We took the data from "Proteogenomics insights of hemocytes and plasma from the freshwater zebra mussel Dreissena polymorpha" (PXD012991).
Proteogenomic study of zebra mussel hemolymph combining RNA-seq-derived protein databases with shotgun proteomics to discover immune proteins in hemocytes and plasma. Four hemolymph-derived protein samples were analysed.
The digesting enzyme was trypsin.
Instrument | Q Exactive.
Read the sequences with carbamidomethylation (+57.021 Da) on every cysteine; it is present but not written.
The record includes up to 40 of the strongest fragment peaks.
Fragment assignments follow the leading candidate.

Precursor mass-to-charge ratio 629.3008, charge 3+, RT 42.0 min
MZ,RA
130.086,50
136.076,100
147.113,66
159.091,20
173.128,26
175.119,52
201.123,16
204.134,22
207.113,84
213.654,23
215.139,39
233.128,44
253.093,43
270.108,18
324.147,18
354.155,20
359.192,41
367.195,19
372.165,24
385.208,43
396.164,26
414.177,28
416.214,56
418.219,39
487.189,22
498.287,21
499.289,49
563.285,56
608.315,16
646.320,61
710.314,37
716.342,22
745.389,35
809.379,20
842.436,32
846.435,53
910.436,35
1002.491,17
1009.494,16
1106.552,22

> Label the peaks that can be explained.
[(147.113, "y1"), (359.192, "y3"), (416.214, "y4"), (563.285, "y5"), (710.314, "y6"), (809.379, "y7"), (910.436, "y8"), (372.165, "b3"), (487.189, "b4"), (716.342, "b6"), (130.086, "y1-NH3"), (646.320, "y6-CH4SO"), (745.389, "y7-CH4SO"), (846.435, "y8-CH4SO"), (1009.494, "y9-CH4SO"), (1106.552, "y10-CH4SO"), (354.155, "b3-H2O"), (207.113, "a2"), (173.128, "int TV-CO"), (201.123, "int TV"), (253.093, "int HD"), (270.108, "int GPD"), (136.076, "immonium Y")]

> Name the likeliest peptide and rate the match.
SFHDKTPYTVM[+15.9949]FGPDK (99%)

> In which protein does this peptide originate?
Calnexin (DPMN_073449, A0A9D4HD71), residues 172 to 187; it is shared, with other genes numbering 1.